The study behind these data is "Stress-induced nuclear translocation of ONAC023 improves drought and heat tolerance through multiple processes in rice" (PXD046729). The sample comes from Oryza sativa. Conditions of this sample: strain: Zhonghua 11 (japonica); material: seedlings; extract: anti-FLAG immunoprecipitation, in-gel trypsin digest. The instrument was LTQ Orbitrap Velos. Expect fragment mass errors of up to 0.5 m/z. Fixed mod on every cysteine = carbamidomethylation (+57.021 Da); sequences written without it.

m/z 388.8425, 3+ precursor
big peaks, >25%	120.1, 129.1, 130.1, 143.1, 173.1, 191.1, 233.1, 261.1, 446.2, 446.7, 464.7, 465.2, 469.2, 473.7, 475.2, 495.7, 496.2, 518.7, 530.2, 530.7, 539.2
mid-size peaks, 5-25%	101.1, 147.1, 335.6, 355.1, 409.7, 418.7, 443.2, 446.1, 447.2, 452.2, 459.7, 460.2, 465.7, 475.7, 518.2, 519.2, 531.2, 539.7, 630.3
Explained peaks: none
Rank 1: no confident match
Neutral mass: 1163.506 Da